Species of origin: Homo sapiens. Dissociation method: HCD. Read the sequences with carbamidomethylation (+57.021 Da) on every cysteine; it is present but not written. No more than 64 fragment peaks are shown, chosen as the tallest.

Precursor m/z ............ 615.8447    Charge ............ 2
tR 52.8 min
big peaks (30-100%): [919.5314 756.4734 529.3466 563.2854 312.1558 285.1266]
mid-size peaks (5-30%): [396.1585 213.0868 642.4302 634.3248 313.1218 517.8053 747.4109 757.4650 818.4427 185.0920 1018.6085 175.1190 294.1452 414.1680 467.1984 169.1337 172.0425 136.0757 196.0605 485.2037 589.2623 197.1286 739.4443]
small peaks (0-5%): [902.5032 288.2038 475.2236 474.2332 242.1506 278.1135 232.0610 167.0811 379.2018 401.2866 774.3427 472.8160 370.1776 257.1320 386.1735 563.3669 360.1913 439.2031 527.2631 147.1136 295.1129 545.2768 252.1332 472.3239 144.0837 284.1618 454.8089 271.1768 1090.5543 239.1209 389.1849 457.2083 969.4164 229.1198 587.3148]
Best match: DPVYNIGALLR, probability 99%
Modified residues: none
Elemental formula: C56H91N15O16
Calculated monoisotopic mass: 1229.6768 Da
Precursor error: -1.6 ppm
Bond coverage: 9 of 10
Source protein: Syntabulin (SYBU, Q9NX95)
Location: 634-644
Protein's organism: Homo sapiens
Precursor neutral mass: 1229.675 Da
Peak assignments: 136.08 imm Y; 169.13 int PV-CO; 175.12 y1; 185.09 a2; 197.13 int PV; 213.09 b2; 242.15 int IGA; 271.18 y2-NH3; 278.11 int YN; 284.16 a3; 288.20 y2; 294.15 b3-H2O; 312.16 b3; 360.19 int PVY; 401.29 y3; 457.21 b4-H2O; 472.32 y4; 474.23 int PVYN; 475.22 b4; 529.35 y5; 589.26 b5; 642.43 y6; 739.44 y7-NH3; 756.47 y7; 902.50 y8-NH3; 919.53 y8; 1018.61 y9